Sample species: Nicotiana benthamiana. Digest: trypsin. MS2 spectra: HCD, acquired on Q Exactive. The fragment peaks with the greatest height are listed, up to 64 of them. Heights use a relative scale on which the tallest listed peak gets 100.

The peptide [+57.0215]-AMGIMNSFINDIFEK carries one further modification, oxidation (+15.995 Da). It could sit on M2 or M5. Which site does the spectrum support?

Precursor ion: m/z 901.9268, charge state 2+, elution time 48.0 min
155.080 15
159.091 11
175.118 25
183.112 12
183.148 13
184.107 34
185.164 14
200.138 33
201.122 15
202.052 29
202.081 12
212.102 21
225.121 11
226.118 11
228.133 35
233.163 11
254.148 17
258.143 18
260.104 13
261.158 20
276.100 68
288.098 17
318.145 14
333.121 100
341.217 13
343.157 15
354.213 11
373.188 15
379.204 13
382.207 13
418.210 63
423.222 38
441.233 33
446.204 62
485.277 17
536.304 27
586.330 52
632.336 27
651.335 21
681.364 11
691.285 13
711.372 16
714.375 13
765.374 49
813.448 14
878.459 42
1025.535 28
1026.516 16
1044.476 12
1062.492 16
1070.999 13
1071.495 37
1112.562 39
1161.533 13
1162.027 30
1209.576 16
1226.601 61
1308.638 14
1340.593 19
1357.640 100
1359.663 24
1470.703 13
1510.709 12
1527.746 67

Assigned site M2: [+57.0215]-AM[+15.9949]GIMNSFINDIFEK. Placement on M2 fits b2 at 276.100, b3 at 333.121 and y11 at 1357.640; placement on M5 does not.

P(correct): 85%
Peaks accounted for: int. IN-CO = 200.138; int. NS = 202.081; b2-CH4SO = 212.102; int. IN = 228.133; int. FI-CO = 233.163; y2-H2O = 258.143; int. FI = 261.158; b2 = 276.100; int. M[+15.9949]GI = 318.145; b3 = 333.121; int. IND = 343.157; b4-CH4SO = 382.207; a4 = 418.210; y3 = 423.222; b4 = 446.204; y4 = 536.304; y5 = 651.335; b6 = 691.285; y6 = 765.374; y7 = 878.459; y8 = 1025.535; y9 = 1112.562; y10-NH3 = 1209.576; y10 = 1226.601; y11 = 1357.640; y13-NH3 = 1510.709; y13 = 1527.746